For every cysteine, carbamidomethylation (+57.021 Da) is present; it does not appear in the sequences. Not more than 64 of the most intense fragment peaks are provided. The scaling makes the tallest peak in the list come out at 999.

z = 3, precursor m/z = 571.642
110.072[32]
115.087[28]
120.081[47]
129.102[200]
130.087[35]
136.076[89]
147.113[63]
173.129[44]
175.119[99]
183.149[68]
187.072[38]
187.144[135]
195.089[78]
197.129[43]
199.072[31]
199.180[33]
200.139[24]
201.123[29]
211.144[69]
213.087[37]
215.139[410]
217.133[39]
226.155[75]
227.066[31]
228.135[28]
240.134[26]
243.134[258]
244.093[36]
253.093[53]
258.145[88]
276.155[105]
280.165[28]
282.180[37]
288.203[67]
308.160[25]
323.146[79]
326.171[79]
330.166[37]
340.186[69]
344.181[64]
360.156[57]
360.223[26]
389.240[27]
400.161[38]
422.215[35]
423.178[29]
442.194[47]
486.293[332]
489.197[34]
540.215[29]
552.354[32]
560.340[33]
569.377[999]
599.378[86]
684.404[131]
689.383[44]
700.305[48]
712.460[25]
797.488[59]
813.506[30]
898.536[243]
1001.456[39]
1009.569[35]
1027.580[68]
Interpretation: PKPFDEGETLIPIEK
ID confidence: 99%
Other candidates: none
Modifications: none
Formula: C79H125N17O25
Calculated monoisotopic mass: 1711.9033 Da
Matched intensity: 22%
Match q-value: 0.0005
Neutral mass: 1711.904 Da
Residues whose order the peaks leave open: P1-K2, P3-E8
Labelled peaks: 147.113 (y1) | 276.155 (y2) | 389.240 (y3) | 486.293 (y4) | 599.378 (y5) | 712.460 (y6) | 813.506 (y7) | 226.155 (b2) | 1001.456 (b9) | 129.102 (y1-H2O) | 130.087 (y1-NH3) | 258.145 (y2-H2O) | 442.194 (b8-NH3(2+)) | 120.081 (immonium F)

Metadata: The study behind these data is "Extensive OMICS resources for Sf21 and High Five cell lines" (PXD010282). The study covers Spodoptera frugiperda and Trichoplusia ni. Sample details: strain: Sf21; material: cells; extract: tryptic peptides, high pH reversed-phase prefractionated; method: MaxQuant Andromeda peak list, HCD FTMS. Cleavage enzyme: trypsin. Multiply charged fragments may be listed at their singly charged m/z, since the data were charge-deconvoluted.